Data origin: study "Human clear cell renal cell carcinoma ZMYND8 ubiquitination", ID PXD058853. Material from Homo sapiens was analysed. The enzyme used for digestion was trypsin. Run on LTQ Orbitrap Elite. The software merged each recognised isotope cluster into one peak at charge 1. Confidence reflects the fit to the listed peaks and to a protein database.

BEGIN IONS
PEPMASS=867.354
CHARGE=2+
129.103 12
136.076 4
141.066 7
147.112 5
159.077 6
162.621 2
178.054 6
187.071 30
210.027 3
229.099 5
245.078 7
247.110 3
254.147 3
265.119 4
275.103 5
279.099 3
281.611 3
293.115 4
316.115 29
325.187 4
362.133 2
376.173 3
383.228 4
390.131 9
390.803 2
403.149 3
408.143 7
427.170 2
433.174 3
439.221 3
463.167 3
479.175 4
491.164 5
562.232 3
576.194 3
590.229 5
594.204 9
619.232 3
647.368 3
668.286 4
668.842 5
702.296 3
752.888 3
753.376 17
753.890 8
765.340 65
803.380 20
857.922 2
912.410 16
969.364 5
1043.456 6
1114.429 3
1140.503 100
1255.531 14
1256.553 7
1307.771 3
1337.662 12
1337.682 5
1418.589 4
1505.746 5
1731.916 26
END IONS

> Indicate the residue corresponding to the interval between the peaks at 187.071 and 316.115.
The difference is 129.044, which corresponds to glutamate (E), residue mass 129.043.

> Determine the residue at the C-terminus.
That is lysine (K).

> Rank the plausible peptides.
- ADEYDPMFPNDYEK	very strong, 99%

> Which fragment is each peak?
[(1140.503, "y9"), (765.340, "y6"), (187.071, "b2"), (316.115, "b3"), (912.410, "y7"), (1255.531, "y10"), (129.103, "y1-H2O"), (390.131, "int(DEY-H2O)"), (594.204, "b5"), (408.143, "int(DEY)"), (245.078, "int(DE)"), (159.077, "a2"), (1043.456, "y8"), (275.103, "int(EY-H2O)"), (229.099, "int(PM)"), (969.364, "b8"), (147.112, "y1"), (293.115, "int(EY)"), (136.076, "imm. Y"), (265.119, "int(EY-CO)"), (668.286, "y5"), (1418.589, "y11"), (479.175, "b4"), (576.194, "b5-H2O"), (439.221, "y3"), (619.232, "int(PNDYE)"), (279.099, "int(YD)")]

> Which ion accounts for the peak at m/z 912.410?
What appears at m/z 912.410 is y7, namely the last 7 residues (FPNDYEK), charge 1+.

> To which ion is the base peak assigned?
For m/z 1140.503, the assignment is y9: the last 9 residues (PMFPNDYEK), charge 1+.

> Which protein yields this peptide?
Splicing factor 45 (RBM17, Q96I25), residues 97 to 110.